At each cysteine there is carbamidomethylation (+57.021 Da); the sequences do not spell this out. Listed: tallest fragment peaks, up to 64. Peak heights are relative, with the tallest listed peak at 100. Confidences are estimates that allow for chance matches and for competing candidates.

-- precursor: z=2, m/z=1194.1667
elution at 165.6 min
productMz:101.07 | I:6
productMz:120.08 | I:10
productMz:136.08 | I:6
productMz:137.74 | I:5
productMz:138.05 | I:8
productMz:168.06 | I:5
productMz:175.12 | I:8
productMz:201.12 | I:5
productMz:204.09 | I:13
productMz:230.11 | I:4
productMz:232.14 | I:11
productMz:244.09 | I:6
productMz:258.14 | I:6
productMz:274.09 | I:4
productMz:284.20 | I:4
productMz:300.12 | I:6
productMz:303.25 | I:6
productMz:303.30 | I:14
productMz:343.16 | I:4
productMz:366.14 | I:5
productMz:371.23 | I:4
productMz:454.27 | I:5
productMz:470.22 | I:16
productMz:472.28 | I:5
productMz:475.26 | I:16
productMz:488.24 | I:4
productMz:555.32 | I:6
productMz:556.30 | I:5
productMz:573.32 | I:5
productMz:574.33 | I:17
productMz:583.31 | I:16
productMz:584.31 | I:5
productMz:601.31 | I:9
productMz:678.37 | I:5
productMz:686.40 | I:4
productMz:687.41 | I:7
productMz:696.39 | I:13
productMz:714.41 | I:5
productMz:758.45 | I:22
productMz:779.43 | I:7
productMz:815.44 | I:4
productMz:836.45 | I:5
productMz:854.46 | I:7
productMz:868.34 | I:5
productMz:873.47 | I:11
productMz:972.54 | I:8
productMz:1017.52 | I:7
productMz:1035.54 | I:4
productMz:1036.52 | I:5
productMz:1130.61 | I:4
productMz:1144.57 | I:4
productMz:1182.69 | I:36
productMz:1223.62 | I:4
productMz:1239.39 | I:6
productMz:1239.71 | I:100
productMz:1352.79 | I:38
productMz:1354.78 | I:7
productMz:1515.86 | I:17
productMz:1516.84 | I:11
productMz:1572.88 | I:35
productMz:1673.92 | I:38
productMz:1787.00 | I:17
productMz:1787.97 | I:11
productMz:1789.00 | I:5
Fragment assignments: 175.12 [y1 +R], 232.14 [y2 +G], 475.26 [y5 +GSV], 574.33 [y6 +V], 687.41 [y7 +I], 758.45 [y8 +A], 873.47 [y9 +D], 972.54 [y10 +V], 1182.69 [y12 +PI], 1239.71 [y13 +G], 1352.79 [y14 +L], 1515.86 [y15 +Y], 1572.88 [y16 +G], 1673.92 [y17 +T], 1787.00 [y18 +L], 488.24 [b5], 601.31 [b6 +L], 714.41 [b7 +L], 815.44 [b8 +T], 1035.54 [b10 +GY], 300.12 [b3-H2O], 470.22 [b5-H2O], 583.31 [b6-H2O], 696.39 [b7-H2O], 854.46 [b9-H2O], 1017.52 [b10-H2O], 1130.61 [b11-H2O], 573.32 [a6], 201.12 [int(SL)], 258.14 [int(SLG)], 284.20 [int(LGL)], 371.23 [int(SLGL)], 136.08 [imm. Y]
First choice: ETSLGLLTGYLGPIVDAIVGSVGR, almost certain
Mods: none
Precursor error: +3.4 ppm
Share of listed intensity explained: 72%
Bonds covered: 16 of 23
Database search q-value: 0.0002
From protein: RasGAP-activating-like protein 1 (RASAL1, O95294)
Protein's organism: Homo sapiens
Precursor neutral mass: 2386.319 Da
Order not fixed by the main ion series: E1-G5, P13-I14, G20-V22

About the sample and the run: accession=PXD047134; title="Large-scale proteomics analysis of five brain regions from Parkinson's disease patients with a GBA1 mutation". Derived from Homo sapiens. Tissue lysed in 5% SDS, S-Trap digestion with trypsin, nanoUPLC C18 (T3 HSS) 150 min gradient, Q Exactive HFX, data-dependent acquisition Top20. The sample was digested using trypsin. Note that fragmentation was by HCD.